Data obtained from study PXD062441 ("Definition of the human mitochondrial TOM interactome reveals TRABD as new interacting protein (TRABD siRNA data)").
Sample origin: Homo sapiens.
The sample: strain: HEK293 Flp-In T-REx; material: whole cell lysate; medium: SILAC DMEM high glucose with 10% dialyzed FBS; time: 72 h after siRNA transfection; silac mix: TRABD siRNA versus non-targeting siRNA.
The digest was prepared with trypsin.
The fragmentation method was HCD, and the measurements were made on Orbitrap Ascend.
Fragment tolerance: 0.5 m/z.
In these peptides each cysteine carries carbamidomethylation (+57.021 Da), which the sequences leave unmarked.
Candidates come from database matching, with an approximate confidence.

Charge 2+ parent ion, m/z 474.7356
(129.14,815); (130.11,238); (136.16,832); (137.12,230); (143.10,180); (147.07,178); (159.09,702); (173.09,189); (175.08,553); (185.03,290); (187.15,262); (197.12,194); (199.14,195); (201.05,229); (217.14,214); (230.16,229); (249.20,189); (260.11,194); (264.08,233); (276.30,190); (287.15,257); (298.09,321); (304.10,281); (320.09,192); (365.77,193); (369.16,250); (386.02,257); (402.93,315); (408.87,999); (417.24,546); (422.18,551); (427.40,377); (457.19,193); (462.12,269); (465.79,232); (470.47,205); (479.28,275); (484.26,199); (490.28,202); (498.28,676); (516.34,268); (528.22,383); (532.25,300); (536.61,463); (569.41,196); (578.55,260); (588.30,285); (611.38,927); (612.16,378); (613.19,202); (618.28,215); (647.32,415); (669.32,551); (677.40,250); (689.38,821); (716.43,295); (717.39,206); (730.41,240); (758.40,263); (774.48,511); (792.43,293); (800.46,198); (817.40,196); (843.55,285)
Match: SSYLESPR(+10) 0.80
Neutral mass: 947.457 Da
What each peak is:
(129.14,815) <?>; (130.11,238) <?>; (136.16,832) <Imm-Y>; (137.12,230) <?>; (143.10,180) <?>; (147.07,178) <a(2)>; (159.09,702) <?>; (173.09,189) <?>; (175.08,553) <b(2)>; (185.03,290) <y(1)>; (187.15,262) <?>; (197.12,194) <?>; (199.14,195) <?>; (201.05,229) <?>; (217.14,214) <?>; (230.16,229) <?>; (249.20,189) <?>; (260.11,194) <?>; (264.08,233) <?>; (276.30,190) <?>; (287.15,257) <?>; (298.09,321) <?>; (304.10,281) <?>; (320.09,192) <b(3)-H2O>; (365.77,193) <?>; (369.16,250) <y(3)>; (386.02,257) <?>; (402.93,315) <?>; (408.87,999) <?>; (417.24,546) <?>; (422.18,551) <?>; (427.40,377) <?>; (457.19,193) <?>; (462.12,269) <?>; (465.79,232) <precursor-H2O 2+>; (470.47,205) <?>; (479.28,275) <?>; (484.26,199) <?>; (490.28,202) <?>; (498.28,676) <y(4)>; (516.34,268) <?>; (528.22,383) <?>; (532.25,300) <?>; (536.61,463) <?>; (569.41,196) <?>; (578.55,260) <?>; (588.30,285) <?>; (611.38,927) <y(5)>; (612.16,378) <?>; (613.19,202) <?>; (618.28,215) <?>; (647.32,415) <?>; (669.32,551) <?>; (677.40,250) <?>; (689.38,821) <?>; (716.43,295) <?>; (717.39,206) <?>; (730.41,240) <?>; (758.40,263) <?>; (774.48,511) <y(6)>; (792.43,293) <?>; (800.46,198) <?>; (817.40,196) <?>; (843.55,285) <?>